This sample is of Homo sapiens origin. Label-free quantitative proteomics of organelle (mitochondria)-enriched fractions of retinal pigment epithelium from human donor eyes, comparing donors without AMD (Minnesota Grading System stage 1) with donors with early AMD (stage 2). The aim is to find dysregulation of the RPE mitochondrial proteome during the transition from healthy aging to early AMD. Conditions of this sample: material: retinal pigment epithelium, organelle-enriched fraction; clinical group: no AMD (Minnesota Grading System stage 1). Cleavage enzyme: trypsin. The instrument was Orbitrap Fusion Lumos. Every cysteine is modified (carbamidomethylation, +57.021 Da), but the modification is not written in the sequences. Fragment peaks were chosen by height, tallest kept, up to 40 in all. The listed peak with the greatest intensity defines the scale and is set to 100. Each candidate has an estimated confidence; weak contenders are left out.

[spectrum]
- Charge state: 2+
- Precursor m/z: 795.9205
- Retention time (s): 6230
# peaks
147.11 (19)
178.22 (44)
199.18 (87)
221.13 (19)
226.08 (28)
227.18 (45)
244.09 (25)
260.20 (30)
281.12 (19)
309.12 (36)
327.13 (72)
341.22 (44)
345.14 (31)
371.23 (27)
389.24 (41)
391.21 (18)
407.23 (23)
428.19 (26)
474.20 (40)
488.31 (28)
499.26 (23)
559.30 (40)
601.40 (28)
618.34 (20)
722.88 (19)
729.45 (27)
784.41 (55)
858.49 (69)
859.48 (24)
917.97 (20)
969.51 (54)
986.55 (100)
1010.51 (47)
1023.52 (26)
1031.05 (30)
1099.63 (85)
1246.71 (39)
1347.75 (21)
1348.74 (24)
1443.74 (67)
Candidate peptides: {"ENTFLQEQLVELK": "very strong"}
PTMs: none; Elemental formula: C71H115N17O24; Monoisotopic mass: 1589.8301 Da; Mass error: -2.3 ppm; Share of listed intensity explained: 54%; Cleavages seen: 11 of 12; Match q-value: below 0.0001; From protein: Golgin subfamily A member 4 (GOLGA4, Q13439); Organism: Homo sapiens; Observed mass: 1589.826 Da; Order taken from the database: E1-N2
Marked peaks:
- y1, 147.11
- b2-18, 226.08
- b2, 244.09
- y2, 260.20
- b3-18, 327.13
- int(QLV), 341.22
- b3, 345.14
- y3-18, 371.23
- y3, 389.24
- b4-18, 474.20
- y4, 488.31
- y5, 601.40
- y12-17^2, 722.88
- y6, 729.45
- y7, 858.49
- y8-17, 969.51
- y8, 986.55
- y9, 1099.63
- y10, 1246.71
- y11, 1347.75